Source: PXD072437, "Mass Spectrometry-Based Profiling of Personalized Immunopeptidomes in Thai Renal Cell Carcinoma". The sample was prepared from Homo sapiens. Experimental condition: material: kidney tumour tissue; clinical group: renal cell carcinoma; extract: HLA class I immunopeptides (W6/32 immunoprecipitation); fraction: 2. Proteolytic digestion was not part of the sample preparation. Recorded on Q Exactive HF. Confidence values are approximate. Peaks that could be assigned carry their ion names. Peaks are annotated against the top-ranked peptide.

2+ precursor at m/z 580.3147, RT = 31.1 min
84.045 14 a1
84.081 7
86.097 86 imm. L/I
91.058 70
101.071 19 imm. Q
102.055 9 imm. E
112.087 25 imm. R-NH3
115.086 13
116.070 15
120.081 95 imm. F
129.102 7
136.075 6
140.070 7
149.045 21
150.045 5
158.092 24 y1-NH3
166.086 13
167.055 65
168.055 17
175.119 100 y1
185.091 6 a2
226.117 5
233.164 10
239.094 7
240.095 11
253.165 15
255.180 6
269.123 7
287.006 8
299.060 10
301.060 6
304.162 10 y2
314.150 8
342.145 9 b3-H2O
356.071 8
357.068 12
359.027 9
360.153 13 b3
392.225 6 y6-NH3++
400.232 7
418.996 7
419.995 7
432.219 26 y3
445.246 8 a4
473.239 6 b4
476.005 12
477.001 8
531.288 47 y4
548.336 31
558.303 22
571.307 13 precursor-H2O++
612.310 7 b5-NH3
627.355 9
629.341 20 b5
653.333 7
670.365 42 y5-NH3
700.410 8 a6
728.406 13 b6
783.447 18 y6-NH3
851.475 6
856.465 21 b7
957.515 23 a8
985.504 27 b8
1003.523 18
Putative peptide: (pyro)-QTFLRVQER
Estimated confidence: 99%
Modifications: cyclisation to pyroglutamate on the N-terminus | Monoisotopic mass: 1158.6146 Da | Intensity explained: 58% | Backbone bonds with an ion: 6 of 8 | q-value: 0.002 | Organism: Homo sapiens | Order not shown by the fragments: Q1-F3